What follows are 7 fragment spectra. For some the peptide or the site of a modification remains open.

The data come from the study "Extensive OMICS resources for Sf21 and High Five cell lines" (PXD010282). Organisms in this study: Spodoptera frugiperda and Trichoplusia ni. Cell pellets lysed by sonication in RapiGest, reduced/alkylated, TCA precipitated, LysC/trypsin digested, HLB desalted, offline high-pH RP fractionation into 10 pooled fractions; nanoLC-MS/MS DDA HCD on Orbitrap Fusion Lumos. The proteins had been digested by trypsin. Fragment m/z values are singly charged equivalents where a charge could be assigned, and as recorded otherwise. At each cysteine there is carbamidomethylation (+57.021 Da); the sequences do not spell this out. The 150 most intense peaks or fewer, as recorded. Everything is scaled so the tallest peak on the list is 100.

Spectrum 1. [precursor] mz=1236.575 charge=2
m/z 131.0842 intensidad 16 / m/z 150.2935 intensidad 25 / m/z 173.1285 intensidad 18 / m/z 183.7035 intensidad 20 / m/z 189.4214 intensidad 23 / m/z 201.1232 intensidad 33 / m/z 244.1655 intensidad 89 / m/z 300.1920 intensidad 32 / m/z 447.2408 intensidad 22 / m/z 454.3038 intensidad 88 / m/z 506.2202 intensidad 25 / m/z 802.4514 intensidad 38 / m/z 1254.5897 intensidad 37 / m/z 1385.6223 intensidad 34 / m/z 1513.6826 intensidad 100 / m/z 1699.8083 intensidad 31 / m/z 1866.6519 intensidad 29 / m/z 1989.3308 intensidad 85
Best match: SLVASEGESVQMECYSGGFPLPK (confidence 90%)
Theoretical neutral mass: 2471.1349 Da
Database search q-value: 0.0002
Neutral mass: 2471.135 Da
Matched peaks:
- a2, 173.1285
- b2, 201.1232
- y2, 244.1655
- b3, 300.1920
- y4, 454.3038
- y8, 802.4514
- y11, 1254.5897
- y12, 1385.6223
- y13, 1513.6826

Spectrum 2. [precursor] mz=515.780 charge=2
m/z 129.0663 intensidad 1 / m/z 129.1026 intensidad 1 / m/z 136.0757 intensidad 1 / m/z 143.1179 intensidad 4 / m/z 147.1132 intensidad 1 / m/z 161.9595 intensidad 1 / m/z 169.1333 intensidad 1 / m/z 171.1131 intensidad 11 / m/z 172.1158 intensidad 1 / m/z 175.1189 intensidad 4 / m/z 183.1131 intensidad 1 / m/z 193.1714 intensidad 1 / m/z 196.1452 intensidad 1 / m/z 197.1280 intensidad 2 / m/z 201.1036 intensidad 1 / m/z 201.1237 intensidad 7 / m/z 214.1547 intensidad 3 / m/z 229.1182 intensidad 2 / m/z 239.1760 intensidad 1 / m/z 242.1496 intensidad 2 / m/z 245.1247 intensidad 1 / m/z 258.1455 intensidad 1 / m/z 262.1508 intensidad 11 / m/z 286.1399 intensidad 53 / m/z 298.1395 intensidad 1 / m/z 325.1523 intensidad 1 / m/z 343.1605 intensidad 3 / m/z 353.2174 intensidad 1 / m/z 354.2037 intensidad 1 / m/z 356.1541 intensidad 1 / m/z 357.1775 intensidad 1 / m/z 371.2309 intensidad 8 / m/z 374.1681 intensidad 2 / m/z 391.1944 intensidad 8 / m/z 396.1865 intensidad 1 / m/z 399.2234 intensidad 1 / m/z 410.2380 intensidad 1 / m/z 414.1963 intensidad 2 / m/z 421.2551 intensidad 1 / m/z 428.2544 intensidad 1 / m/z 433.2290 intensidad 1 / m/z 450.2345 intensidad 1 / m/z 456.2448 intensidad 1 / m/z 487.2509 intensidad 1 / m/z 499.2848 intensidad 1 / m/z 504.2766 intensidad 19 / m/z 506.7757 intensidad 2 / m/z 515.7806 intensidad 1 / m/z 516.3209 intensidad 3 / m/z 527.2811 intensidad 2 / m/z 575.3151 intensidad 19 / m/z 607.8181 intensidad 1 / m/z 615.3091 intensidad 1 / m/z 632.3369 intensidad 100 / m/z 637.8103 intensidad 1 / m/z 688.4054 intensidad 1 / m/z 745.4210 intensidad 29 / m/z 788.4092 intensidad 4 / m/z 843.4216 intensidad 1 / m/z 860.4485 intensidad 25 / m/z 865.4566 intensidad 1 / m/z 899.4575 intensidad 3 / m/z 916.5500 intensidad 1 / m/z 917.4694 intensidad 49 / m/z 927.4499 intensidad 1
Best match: LGDLGAIESR (confidence 99%)
Theoretical neutral mass: 1029.5455 Da
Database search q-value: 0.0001
Neutral mass: 1029.545 Da
Matched peaks:
- GA internal, 129.0663
- a2, 143.1179
- b2, 171.1131
- b2+i, 172.1158
- y1, 175.1189
- DL-CO internal, 201.1237
- DL internal, 229.1182
- LGA internal, 242.1496
- y2-NH3, 245.1247
- a3, 258.1455
- y2, 262.1508
- b3, 286.1399
- GDLG internal, 343.1605
- DLGA internal, 357.1775
- a4, 371.2309
- y3-NH3, 374.1681
- y3, 391.1944
- b4, 399.2234
- y9-H2O^2, 450.2345
- b5, 456.2448
- y4-NH3, 487.2509
- a6, 499.2848
- y4, 504.2766
- precursor-H2O^2, 506.7757
- precursor^2, 515.7806
- b6, 527.2811
- y5, 575.3151
- y6-NH3, 615.3091
- y6, 632.3369
- y7, 745.4210
- y8-NH3, 843.4216
- y8, 860.4485
- y9-H2O, 899.4575
- y9, 917.4694

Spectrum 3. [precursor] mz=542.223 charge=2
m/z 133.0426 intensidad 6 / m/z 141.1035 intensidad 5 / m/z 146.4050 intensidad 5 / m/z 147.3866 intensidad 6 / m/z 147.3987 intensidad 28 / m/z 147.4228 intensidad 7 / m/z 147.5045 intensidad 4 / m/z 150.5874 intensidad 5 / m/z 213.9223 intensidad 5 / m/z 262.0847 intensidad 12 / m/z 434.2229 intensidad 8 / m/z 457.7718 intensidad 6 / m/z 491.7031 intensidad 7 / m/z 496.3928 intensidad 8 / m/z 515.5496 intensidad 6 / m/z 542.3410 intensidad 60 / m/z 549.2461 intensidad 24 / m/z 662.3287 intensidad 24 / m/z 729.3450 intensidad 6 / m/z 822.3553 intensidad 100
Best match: TCCLDCVR (confidence 99%)
Theoretical neutral mass: 1082.4307 Da
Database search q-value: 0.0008
Neutral mass: 1082.431 Da
Matched peaks:
- Imm-C(cam), 133.0426
- b2, 262.0847
- y3, 434.2229
- y7^2, 491.7031
- y4, 549.2461
- y5, 662.3287
- y6, 822.3553

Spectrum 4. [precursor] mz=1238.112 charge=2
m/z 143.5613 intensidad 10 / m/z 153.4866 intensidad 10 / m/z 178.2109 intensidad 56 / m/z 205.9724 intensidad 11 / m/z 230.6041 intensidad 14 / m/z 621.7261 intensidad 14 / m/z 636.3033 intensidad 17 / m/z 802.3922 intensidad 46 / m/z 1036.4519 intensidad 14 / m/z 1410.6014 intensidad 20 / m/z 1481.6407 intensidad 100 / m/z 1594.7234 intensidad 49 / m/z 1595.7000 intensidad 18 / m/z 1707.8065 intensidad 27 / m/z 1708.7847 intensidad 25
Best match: IVENVNVIIATYNDDGGPMGEVR (confidence 60%)
Neutral mass: 2474.209 Da
Matched peaks:
- y8, 802.3922
- y13, 1410.6014
- y14, 1481.6407
- y15, 1594.7234
- y16, 1707.8065

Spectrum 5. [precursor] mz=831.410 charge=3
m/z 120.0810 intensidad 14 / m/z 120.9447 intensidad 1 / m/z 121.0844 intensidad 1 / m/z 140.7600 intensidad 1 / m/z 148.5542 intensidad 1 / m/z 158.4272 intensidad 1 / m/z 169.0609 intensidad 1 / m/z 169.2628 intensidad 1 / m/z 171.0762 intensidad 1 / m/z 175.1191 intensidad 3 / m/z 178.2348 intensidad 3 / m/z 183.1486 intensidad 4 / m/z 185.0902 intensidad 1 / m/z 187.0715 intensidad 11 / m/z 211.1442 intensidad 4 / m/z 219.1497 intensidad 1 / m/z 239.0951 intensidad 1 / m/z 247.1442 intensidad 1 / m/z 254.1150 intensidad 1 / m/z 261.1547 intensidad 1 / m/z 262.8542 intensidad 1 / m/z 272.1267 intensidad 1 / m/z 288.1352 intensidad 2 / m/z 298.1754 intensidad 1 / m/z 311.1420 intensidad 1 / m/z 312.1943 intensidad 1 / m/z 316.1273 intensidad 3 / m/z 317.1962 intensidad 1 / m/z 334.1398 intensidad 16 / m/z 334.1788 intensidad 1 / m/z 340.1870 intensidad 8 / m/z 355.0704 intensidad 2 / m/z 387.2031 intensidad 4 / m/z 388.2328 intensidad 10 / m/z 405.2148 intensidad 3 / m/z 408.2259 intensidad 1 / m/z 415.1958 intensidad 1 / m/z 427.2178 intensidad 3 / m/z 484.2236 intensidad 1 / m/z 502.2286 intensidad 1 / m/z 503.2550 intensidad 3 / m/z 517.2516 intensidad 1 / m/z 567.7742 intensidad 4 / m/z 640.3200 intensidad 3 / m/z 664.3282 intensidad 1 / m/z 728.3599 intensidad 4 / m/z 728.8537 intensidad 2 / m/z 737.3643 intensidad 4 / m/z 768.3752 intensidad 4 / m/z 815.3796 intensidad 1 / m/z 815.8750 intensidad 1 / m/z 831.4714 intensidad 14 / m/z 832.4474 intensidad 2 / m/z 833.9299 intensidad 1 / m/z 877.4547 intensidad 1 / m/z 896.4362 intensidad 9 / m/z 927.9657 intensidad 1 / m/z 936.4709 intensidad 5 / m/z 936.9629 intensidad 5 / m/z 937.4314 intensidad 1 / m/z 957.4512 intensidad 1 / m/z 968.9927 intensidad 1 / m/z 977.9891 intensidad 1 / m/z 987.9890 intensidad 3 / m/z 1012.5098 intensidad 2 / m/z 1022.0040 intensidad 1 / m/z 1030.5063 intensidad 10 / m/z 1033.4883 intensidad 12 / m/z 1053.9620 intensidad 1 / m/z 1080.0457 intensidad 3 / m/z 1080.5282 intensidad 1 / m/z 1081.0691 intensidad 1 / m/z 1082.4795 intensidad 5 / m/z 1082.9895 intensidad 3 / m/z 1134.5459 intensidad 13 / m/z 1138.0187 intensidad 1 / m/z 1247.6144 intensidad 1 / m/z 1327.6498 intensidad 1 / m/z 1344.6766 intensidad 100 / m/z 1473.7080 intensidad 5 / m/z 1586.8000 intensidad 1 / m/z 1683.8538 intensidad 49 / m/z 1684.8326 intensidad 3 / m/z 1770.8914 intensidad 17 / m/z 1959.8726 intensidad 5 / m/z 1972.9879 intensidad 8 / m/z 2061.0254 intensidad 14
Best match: EGFVSTTSPLEPLTHQQHDAAAR (confidence 99%)
Theoretical neutral mass: 2491.2092 Da
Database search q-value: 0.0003
Neutral mass: 2491.208 Da
Matched peaks:
- Imm-F, 120.0810
- Imm-F+i, 121.0844
- b2-H2O, 169.0609
- y1, 175.1191
- PL-CO internal, 183.1486
- SP internal, 185.0902
- b2, 187.0715
- PL internal, 211.1442
- FV-CO internal, 219.1497
- FV internal, 247.1442
- SPL internal, 298.1754
- PLT internal, 312.1943
- b3-H2O, 316.1273
- y3, 317.1962
- b3, 334.1398
- FVS internal, 334.1788
- PLE internal, 340.1870
- y4, 388.2328
- b4-H2O, 415.1958
- SPLE internal, 427.2178
- b5-H2O, 502.2286
- y5, 503.2550
- y9^2, 517.2516
- y10^2, 567.7742
- y6, 640.3200
- y12-NH3^2, 664.3282
- y13-H2O^2, 728.3599
- y13^2, 737.3643
- y7, 768.3752
- y8, 896.4362
- y17-NH3^2, 927.9657
- y17^2, 936.4709
- y18-H2O^2, 977.9891
- y19-NH3^2, 1022.0040
- y19^2, 1030.5063
- y9, 1033.4883
- y20^2, 1080.0457
- y10, 1134.5459
- y11, 1247.6144
- y12-NH3, 1327.6498
- y12, 1344.6766
- y13, 1473.7080
- y14, 1586.8000
- y15, 1683.8538
- y16, 1770.8914
- y18, 1972.9879

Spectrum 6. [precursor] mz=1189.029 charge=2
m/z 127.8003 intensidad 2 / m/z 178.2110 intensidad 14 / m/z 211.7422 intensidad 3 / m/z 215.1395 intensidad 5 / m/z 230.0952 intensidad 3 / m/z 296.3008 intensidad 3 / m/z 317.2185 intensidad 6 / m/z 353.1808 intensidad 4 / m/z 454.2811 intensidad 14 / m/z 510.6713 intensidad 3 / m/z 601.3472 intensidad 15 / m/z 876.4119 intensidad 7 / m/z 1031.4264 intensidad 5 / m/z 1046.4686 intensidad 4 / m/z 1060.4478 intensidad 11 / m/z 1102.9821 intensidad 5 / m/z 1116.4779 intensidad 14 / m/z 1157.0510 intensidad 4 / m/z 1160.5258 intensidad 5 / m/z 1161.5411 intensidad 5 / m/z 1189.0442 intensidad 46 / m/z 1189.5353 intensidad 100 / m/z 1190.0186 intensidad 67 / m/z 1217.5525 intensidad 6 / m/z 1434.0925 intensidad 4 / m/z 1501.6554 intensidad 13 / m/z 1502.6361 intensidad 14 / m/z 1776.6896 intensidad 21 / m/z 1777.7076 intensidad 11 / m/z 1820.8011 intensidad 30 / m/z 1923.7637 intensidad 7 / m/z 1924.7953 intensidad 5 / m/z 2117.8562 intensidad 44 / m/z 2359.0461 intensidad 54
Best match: ELQADFEGRNPEDCDFHGIK (confidence 90%)
Theoretical neutral mass: 2376.0441 Da
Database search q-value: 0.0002
Neutral mass: 2376.043 Da
Matched peaks:
- a2, 215.1395
- y3, 317.2185
- b3-H2O, 353.1808
- y4, 454.2811
- y5, 601.3472
- y7, 876.4119
- b10, 1160.5258
- b13, 1501.6554
- b15, 1776.6896
- b15+i, 1777.7076
- y15, 1820.8011
- b16, 1923.7637
- b18, 2117.8562

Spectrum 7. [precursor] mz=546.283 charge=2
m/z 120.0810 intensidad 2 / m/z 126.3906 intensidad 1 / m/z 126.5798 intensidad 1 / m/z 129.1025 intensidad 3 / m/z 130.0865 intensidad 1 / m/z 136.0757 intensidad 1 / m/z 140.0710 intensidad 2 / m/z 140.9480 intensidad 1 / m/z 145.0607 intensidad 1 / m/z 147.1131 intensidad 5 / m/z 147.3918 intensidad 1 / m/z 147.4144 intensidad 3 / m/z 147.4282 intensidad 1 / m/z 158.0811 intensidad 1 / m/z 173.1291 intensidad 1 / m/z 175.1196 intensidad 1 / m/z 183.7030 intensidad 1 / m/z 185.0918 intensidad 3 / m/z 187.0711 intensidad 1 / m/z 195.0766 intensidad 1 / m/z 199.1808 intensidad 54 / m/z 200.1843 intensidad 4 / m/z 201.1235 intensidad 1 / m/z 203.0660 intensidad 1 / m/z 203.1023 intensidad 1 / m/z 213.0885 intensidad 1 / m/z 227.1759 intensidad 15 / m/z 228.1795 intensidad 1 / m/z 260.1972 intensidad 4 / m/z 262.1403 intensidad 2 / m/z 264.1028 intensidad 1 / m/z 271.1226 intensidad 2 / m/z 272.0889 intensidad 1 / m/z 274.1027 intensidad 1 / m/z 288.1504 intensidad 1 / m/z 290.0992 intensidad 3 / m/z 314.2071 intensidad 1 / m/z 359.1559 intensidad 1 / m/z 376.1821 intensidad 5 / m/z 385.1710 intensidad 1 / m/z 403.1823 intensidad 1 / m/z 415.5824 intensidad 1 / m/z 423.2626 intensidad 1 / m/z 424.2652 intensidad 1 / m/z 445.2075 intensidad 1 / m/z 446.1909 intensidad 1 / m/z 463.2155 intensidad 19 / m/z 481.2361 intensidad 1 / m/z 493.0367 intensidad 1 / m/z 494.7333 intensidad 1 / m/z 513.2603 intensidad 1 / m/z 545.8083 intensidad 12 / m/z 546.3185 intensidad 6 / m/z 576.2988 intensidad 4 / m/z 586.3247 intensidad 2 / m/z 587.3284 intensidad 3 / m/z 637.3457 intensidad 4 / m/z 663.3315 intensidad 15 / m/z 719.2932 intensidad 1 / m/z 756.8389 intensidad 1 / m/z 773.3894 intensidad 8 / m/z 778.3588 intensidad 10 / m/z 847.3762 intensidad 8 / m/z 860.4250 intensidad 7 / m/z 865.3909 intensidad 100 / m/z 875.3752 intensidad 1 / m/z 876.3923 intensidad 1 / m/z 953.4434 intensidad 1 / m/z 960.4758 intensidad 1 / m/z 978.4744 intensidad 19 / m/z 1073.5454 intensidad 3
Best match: LLSDSISNDK (confidence 99%)
Theoretical neutral mass: 1090.5506 Da
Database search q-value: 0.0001
Neutral mass: 1090.551 Da
Matched peaks:
- y1-H2O, 129.1025
- y1-NH3, 130.0865
- y1, 147.1131
- LS-CO internal, 173.1291
- a2, 199.1808
- a2+i, 200.1843
- LS internal, 201.1235
- SD internal, 203.0660
- b2, 227.1759
- b2+i, 228.1795
- y2, 262.1403
- SDS-H2O internal, 272.0889
- SDS internal, 290.0992
- b3, 314.2071
- y3-NH3, 359.1559
- y3, 376.1821
- LSDS internal, 403.1823
- y4-H2O, 445.2075
- y4-NH3, 446.1909
- y4, 463.2155
- y5, 576.2988
- y6, 663.3315
- y7, 778.3588
- y8-H2O, 847.3762
- y8, 865.3909
- y9, 978.4744